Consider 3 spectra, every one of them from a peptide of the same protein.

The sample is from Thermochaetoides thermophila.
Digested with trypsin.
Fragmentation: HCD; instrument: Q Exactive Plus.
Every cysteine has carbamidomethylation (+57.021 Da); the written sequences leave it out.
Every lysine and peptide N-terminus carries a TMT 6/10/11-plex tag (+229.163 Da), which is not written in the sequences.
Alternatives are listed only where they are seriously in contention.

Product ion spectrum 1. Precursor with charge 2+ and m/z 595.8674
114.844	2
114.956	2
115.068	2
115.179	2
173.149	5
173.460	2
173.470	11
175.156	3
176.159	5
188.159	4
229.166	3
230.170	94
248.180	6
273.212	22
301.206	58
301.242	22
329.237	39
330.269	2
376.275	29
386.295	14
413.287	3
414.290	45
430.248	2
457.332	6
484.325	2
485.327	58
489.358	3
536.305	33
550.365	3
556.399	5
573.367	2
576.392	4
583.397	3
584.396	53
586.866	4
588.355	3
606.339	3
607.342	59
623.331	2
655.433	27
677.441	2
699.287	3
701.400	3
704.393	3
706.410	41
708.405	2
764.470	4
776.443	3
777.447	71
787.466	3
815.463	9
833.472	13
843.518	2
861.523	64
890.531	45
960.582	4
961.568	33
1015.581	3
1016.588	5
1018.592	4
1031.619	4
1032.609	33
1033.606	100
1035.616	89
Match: AIAVACK
How sure: firm
Marked peaks: 230.170 = cleaved tag, 777.447 = y5, 607.342 = y3, 301.206 = b1, 485.327 = b3, 584.396 = b4, 890.531 = y6, 414.290 = b2, 706.410 = y4, 536.305 = y2, 376.275 = y1, 655.433 = b5, 273.212 = a1, 386.295 = a2, 815.463 = b6, 457.332 = a3, 556.399 = a4, 586.866 = precursor-H2O²⁺, 787.466 = a6
Further peaks fit a co-eluting peptide: VPSTSIK, charge 2, m/z 595.38; its peaks: 489.358 = y2, 576.392 = y3, 677.441 = y4, 701.400 = b5, 764.470 = y5, 861.523 = y6

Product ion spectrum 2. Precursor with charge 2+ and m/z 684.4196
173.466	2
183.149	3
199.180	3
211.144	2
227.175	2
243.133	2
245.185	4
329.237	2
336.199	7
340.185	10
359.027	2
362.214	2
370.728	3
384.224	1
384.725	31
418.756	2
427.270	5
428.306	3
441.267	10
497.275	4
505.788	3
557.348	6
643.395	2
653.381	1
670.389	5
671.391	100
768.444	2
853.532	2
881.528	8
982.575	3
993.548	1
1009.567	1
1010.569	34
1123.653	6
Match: VVENPLELLL
How sure: firm
Marked peaks: 671.391 = b4, 1010.569 = b7, 340.185 = internal PLE, 881.528 = b6, 1123.653 = b8, 557.348 = b3, 245.185 = y2, 982.575 = a7, 428.306 = b2, 183.149 = internal PL-CO, 227.175 = y2-H2O, 211.144 = internal PL, 329.237 = b1, 768.444 = b5, 643.395 = a4, 243.133 = internal LE, 853.532 = a6, 653.381 = b4-H2O, 993.548 = b7-NH3

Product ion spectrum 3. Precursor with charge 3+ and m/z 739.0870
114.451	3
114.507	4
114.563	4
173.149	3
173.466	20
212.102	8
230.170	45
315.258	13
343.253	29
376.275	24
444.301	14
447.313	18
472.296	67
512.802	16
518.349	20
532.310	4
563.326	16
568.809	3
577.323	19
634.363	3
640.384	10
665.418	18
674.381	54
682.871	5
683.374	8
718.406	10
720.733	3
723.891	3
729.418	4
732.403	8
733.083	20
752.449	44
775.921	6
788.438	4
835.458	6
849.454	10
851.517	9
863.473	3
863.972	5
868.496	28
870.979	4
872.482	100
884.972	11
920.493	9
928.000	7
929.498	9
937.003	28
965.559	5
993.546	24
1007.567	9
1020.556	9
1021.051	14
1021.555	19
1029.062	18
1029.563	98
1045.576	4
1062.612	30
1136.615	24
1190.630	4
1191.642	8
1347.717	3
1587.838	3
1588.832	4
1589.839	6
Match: LEPALDREPNVSFAAK
How sure: firm
Marked peaks: 872.482 = y14²⁺, 472.296 = b2, 674.381 = y10²⁺, 230.170 = cleaved tag, 752.449 = y5, 1062.612 = y8, 343.253 = b1, 868.496 = b6, 937.003 = y15²⁺, 376.275 = y1, 1136.615 = b8-NH3, 518.349 = y3, 733.083 = precursor-H2O³⁺, 577.323 = b8²⁺, 447.313 = y2, 665.418 = y4, 512.802 = b7²⁺, 444.301 = a2, 315.258 = a1, 884.972 = b14²⁺, 640.384 = b4, 849.454 = b13²⁺, 920.493 = b15²⁺, 851.517 = y6, 1007.567 = b7-NH3, 732.403 = b11²⁺, 683.374 = b10²⁺ 13C, 212.102 = internal PN, 928.000 = y15-H2O²⁺, 775.921 = b12²⁺, 965.559 = y7, 863.972 = y14-NH3²⁺, 682.871 = b10²⁺, 788.438 = y12²⁺, 1045.576 = y8-NH3, 568.809 = b8-NH3²⁺, 863.473 = y14-H2O²⁺, 723.891 = b11-NH3²⁺, 1347.717 = b10-NH3

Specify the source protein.
Dihydrolipoyllysine-residue acetyltransferase component of pyruvate dehydrogenase complex, mitochondrial (CTHT_0032020, G0S4X6, Chaetomium thermophilum).

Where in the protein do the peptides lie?
LEPALDREPNVSFAAK (168-183), AIAVACK (291-297), VVENPLELLL (450-459).

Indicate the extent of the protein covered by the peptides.
7% of the sequence (33 out of 459 residues).